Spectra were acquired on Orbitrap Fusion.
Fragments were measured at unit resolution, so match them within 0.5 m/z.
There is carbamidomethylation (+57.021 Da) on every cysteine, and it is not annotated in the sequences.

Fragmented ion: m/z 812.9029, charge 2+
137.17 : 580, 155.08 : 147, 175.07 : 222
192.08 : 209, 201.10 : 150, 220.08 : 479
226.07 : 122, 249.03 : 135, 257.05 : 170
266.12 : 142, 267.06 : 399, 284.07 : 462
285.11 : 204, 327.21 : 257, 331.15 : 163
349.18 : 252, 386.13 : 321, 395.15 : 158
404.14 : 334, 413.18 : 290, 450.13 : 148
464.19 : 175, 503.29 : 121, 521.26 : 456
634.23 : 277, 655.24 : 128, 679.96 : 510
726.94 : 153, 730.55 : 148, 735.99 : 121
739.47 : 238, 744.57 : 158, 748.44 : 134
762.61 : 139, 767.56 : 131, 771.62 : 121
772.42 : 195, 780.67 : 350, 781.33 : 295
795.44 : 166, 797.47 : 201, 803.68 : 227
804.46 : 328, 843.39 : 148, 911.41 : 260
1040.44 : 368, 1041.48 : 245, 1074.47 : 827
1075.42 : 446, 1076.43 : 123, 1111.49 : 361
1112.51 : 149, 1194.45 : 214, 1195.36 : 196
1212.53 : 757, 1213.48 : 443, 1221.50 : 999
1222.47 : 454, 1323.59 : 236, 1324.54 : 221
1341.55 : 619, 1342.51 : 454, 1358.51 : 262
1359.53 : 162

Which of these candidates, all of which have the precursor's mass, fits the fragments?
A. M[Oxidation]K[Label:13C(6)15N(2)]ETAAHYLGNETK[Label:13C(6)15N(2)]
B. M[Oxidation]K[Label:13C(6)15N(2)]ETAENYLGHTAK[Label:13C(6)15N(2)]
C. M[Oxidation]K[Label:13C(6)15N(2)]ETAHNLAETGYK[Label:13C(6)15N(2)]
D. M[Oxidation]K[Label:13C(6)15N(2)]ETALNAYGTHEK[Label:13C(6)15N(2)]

M[Oxidation]K[Label:13C(6)15N(2)]ETAENYLGHTAK[Label:13C(6)15N(2)], choice B.

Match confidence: 0.99
Fragment ions: 1212.53: y11+, 1341.55: y12+, 284.07: b2+, 521.26: y5+, 1342.51: y12+ isotope, 1213.48: y11+ isotope, 267.06: b2-NH3+, 1040.44: y9+, 1111.49: y10+, 413.18: b3+, 634.23: y6+, 911.41: y8+, 327.21: y3+, 1041.48: y9+ isotope, 739.47: y13++, 1323.59: y12-H2O+, 803.68: precursor-H2O++, 797.47: y7+, 464.19: y4+, 395.15: b3-H2O+, 1112.51: y10+ isotope, 155.08: y1+, 266.12: b2-H2O+, 226.07: y2+, 735.99: b13++, 503.29: y5-H2O+